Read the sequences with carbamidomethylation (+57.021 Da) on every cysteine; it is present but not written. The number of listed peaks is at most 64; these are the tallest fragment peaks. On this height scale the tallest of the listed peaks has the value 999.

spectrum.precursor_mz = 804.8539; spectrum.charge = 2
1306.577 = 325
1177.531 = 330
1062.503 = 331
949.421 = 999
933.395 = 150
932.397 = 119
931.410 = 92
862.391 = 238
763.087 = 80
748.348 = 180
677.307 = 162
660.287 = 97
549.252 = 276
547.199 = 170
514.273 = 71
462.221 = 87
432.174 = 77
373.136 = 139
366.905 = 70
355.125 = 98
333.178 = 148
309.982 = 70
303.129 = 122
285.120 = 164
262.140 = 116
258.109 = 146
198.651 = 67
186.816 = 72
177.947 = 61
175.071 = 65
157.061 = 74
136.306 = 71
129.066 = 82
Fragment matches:
y2 +DK	262.140
y3 +A	333.178
y4 +E	462.221
y5 +S	549.252
y6 +Q	677.307
y7 +A	748.348
y8 +N	862.391
y9 +S	949.421
y10 +I	1062.503
y11 +D	1177.531
y12 +E	1306.577
b2 +SS	175.071
b3 +Q	303.129
b4 +E	432.174
b5 +D	547.199
b6 +I	660.287
b9 +SNA	932.397
y9-H2O	931.410
b2-H2O	157.061
b3-H2O	285.120
int QE	258.109
int QED-H2O	355.125
int QED	373.136
Best candidate: SSQEDISNAQSEADK (near certain, 99%)
PTMs: none
Molecular formula: C62H101N19O31
Intensity explained: 85%
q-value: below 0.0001

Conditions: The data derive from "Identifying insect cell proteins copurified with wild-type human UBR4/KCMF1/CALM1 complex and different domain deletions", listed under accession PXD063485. Sample origin: Trichoplusia ni. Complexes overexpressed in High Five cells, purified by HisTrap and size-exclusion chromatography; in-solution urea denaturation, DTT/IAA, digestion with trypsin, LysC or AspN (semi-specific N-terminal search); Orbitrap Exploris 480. Recorded for this sample: strain: High Five cells; material: purified recombinant human UBR4/KCMF1/CALM1 complex with copurified insect proteins; extract: HisTrap affinity and size-exclusion purification. Protease: trypsin. Peptides were fragmented with HCD and the spectra were recorded on Orbitrap Exploris 480.